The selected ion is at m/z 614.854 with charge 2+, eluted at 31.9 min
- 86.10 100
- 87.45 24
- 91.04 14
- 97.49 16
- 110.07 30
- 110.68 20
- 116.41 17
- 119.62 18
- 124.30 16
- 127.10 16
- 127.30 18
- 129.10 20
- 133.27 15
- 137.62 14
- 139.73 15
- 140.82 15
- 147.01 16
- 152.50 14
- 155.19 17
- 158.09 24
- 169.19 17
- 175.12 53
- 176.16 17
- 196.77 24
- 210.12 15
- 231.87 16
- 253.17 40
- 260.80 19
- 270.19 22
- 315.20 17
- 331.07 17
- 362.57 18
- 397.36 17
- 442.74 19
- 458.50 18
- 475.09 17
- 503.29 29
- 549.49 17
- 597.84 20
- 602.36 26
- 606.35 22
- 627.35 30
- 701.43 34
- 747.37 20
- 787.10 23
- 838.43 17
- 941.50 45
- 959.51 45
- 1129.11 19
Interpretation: LREEVVTNIR, probability 99%
Calculated mass: 1227.6935 Da
Backbone bonds with an ion: 6 of 9
Observed mass: 1227.693 Da
Residues the ladder does not order: L1-R2, T7-N8
Fragment matches: 86.10 immonium L/I | 158.09 y1-NH3 | 175.12 y1 | 253.17 b2-NH3 | 270.19 b2 | 503.29 y4 | 602.36 y5 | 606.35 parent-NH3 2+ | 627.35 b5 | 701.43 y6 | 941.50 b8 | 959.51 y8

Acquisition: The biological material was derived from Dicentrarchus labrax. Sample details: material: liver; time: 85 days of feeding. For digestion, trypsin was used. Note that the instrument was Q Exactive.